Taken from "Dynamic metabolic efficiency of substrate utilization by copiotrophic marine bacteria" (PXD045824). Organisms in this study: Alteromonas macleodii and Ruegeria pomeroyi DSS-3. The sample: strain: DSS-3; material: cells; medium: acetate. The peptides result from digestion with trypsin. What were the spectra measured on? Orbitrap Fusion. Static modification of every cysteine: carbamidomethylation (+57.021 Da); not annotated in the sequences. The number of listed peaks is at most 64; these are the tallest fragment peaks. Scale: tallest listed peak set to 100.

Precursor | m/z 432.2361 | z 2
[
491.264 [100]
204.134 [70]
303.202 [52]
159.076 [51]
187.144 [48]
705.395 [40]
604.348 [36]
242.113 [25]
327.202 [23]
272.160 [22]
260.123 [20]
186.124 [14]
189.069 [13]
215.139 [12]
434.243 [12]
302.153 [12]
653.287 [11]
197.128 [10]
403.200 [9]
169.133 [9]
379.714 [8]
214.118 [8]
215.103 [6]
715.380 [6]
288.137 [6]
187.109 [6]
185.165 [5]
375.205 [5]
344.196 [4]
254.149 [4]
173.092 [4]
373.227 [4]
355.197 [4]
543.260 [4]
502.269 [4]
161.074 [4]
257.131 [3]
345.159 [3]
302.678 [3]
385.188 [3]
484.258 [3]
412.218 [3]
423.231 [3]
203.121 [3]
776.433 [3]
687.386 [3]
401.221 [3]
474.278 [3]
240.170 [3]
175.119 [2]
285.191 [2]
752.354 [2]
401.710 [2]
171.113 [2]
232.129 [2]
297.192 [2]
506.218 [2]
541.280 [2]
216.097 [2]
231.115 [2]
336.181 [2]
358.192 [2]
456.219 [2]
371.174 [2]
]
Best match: SATLGMVGK
Conf.: firm
Chemical formula: C36H66N10O12S
Intensity explained: 84%
Bonds covered: 7 of 8
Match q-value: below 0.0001
Peak labels:
b2 159.076
int. GM-CO 161.074
int. LG 171.113
int. AT 173.092
y2-H2O 186.124
y2-NH3 187.109
int. TL-CO 187.144
int. GM 189.069
int. TL-H2O 197.128
int. MV-CO 203.121
y2 204.134
int. TL 215.139
int. MV 231.115
a3 232.129
b3-H2O 242.113
int. TLG-H2O 254.149
b3 260.123
int. TLG 272.160
y3-H2O 285.191
int. GMV 288.137
int. LGM 302.153
y6++ 302.678
y3 303.202
y7-H2O++ 344.196
int. GMVG 345.159
b4-H2O 355.197
y8-H2O++ 379.714
int. LGMV 401.221
int. TLGM 403.200
b5-H2O 412.218
precursor-H2O++ 423.231
y4 434.243
y5 491.264
b6-H2O 543.260
y6 604.348
y7-H2O 687.386
y7 705.395
y8 776.433